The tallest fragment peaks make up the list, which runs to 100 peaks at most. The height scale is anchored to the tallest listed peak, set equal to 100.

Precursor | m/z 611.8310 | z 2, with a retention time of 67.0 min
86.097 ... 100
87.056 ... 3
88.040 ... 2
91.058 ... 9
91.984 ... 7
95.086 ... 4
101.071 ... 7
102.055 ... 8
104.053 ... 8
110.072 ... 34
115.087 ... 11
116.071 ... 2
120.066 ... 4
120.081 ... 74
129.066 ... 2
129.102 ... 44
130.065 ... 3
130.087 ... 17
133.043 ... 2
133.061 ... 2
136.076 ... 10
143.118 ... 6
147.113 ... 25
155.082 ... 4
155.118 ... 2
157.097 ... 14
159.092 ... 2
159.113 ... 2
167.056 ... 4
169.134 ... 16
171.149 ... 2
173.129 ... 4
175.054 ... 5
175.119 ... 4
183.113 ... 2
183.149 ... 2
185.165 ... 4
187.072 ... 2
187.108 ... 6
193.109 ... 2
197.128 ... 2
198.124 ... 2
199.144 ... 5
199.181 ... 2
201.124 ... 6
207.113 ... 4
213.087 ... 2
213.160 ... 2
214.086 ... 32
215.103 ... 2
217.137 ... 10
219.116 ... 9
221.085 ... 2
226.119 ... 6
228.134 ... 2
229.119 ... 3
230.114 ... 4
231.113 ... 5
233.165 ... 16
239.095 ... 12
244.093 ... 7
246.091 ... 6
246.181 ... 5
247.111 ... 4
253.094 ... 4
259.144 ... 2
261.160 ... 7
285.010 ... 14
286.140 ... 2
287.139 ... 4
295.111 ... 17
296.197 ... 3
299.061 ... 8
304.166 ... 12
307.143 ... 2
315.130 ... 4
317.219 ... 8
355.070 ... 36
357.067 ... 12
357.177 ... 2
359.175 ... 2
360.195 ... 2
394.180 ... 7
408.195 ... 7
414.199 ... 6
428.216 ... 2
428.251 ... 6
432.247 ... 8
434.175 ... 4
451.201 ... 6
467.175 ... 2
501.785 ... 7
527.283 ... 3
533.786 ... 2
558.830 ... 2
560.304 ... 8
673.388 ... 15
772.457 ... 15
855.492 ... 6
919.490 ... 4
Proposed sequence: (+43.01)-LFM(+15.99)VIQDAVK
Confidence: 85%
Modified residues: carbamylation on the N-terminus and oxidation on M3
Formula: C55H91N13O16S
Calculated mass: 1221.6427 Da
Error: +3.8 ppm
Explained intensity: 53%
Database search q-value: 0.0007
From protein: Chaperone protein skp (DYL72_03955, A0A191W5R4)
Fragment matches: {"y1": 147.11, "y2": 246.18, "y3": 317.22, "y4": 432.25, "y5": 560.30, "y6": 673.39, "y7": 772.46, "y8": 919.49, "y9^2": 533.79, "b1": 157.10, "b2": 304.17, "b3": 451.20, "y1-NH3": 130.09, "y8-CH4SO": 855.49, "y9-CH4SO^2": 501.79, "a1": 129.10, "int(VI-CO)": 185.17, "int(DA)": 187.07, "int(VI)": 213.16, "int(M(+15.99)V-CO)": 219.12, "int(QD)": 244.09, "int(M(+15.99)V)": 247.11, "int(DAV)": 286.14, "int(FM(+15.99))": 295.11, "int(QDA)": 315.13, "int(IQD)": 357.18, "int(M(+15.99)VI)": 360.20, "int(FM(+15.99)V)": 394.18, "int(QDAV)": 414.20, "int(IQDA)": 428.22, "immonium L/I": 86.10, "immonium D": 88.04, "immonium Q": 101.07, "immonium M": 104.05, "immonium F": 120.08}

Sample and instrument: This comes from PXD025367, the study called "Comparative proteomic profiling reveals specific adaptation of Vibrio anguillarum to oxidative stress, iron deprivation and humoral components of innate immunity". The sample was obtained from Vibrio anguillarum. Enzyme: trypsin. Run on Q Exactive, fragmented with HCD.